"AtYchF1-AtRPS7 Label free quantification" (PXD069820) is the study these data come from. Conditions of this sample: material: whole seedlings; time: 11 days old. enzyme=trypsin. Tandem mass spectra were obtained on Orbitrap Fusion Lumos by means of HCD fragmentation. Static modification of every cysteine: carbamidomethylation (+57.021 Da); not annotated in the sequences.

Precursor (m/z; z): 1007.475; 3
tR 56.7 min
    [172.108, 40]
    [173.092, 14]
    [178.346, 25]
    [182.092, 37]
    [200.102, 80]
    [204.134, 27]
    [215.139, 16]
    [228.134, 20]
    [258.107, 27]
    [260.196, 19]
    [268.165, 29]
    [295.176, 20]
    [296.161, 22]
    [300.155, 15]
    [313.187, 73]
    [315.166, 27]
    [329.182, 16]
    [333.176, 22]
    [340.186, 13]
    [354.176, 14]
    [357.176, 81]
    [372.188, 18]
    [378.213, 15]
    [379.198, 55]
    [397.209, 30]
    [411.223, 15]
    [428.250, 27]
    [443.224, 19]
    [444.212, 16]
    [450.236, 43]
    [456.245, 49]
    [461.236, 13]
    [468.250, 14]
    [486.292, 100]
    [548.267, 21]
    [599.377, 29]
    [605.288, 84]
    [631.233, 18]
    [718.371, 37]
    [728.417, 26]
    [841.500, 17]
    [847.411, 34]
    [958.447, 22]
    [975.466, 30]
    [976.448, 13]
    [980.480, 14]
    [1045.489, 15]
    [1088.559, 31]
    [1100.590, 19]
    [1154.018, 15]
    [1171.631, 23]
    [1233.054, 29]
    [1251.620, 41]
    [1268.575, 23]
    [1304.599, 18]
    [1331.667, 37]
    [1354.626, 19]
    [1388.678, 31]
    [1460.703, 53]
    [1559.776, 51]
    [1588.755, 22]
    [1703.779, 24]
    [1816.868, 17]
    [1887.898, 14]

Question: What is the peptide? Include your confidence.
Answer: QAITAAGTGCMAALDAEHYLQEIGSQEGK (firm)

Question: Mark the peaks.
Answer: a2 172.108, int. TA 173.092, b2-H2O 182.092, b2 200.102, y2 204.134, int. IT 215.139, int. QE 258.107, b3-H2O 295.176, b3-NH3 296.161, int. ALD 300.155, b3 313.187, y3-H2O 315.166, y3 333.176, b4-NH3 397.209, y4-H2O 443.224, y4-NH3 444.212, y4 461.236, y5 548.267, y6 605.288, y7 718.371, y8 847.411, y9-NH3 958.447, y9 975.466, y19^2 1045.489, y10 1088.559, y21^2 1154.018, y23^2 1233.054, y11 1251.620, y24^2 1268.575, y26^2 1354.626, y12 1388.678, y14 1588.755, y15 1703.779, y16 1816.868, y17 1887.898

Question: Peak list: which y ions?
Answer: y2, y3, y4, y5, y6, y7, y8, y9, y10, y11, y12, y14, y15, y16, y17, y19, y21, y23, y24 and y26.

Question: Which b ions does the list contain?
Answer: b2 and b3.

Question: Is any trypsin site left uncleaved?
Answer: No site was missed.

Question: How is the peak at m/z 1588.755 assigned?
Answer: Ion y14 is the peak at m/z 1588.755: the last 14 residues (AEHYLQEIGSQEGK), charge 1+.